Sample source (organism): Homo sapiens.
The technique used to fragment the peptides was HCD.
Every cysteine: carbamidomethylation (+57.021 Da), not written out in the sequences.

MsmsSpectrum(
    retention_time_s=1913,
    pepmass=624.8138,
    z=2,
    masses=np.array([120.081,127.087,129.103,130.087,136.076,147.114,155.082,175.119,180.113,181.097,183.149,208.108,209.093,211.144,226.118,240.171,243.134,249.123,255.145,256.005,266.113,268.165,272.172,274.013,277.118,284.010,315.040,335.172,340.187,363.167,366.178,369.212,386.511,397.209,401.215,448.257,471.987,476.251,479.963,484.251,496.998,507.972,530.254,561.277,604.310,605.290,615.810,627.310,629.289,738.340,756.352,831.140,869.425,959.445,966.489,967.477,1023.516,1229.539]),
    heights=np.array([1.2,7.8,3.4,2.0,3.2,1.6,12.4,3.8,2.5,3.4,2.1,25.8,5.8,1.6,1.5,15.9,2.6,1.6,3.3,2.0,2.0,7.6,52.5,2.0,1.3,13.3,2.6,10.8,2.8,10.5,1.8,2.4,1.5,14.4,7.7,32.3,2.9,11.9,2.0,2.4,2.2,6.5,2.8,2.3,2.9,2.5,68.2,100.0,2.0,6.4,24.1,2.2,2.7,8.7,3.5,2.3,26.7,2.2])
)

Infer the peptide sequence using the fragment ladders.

The precursor sits at m/z 624.8138 with charge 2+, so the neutral mass is 1247.613 Da.

y series from the C-terminal end, starting value H2O + H+ (19.018):
y1 175.119: +156.101 = R
y2 272.172: +97.053 = P
y3 401.215: +129.043 = E
y4 530.254: +129.039 = E
y5 627.310: +97.056 = P
y6 756.352: +129.042 = E
y8 966.489: +210.137 = a gap, perhaps L/I + P
y9 1023.516: +57.027 = G
What is left from the last y ion to MH+: 225.10 = a gap, perhaps P + Q

From these steps alone: {225.10}G{210.137}EPEEPR.

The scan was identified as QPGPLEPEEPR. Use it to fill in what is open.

225.10 = QP (calculated 225.111)
210.137 = PL (calculated 210.137)
Total: 1247.615 Da calculated, 1247.613 Da from the precursor.

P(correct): 99%
Explained peaks: y1 = 175.119 | y2 = 272.172 | y3 = 401.215 | y4 = 530.254 | y5 = 627.310 | y6 = 756.352 | y8 = 966.489 | y9 = 1023.516 | b2 = 226.118 | y6-H2O = 738.340 | b2-H2O = 208.108 | b2-NH3 = 209.093 | b3-NH3 = 266.113 | b4-NH3 = 363.167 | b5-NH3 = 476.251 | b6-H2O = 604.310 | b6-NH3 = 605.290 | b9-H2O = 959.445 | a3 = 255.145 | precursor-H2O²⁺ = 615.810 | internal PG-CO = 127.087 | internal PG = 155.082 | internal PL-CO = 183.149 | internal PL = 211.144 | internal LE = 243.134 | internal GPL = 268.165 | internal PLE = 340.187 | internal GPLE = 397.209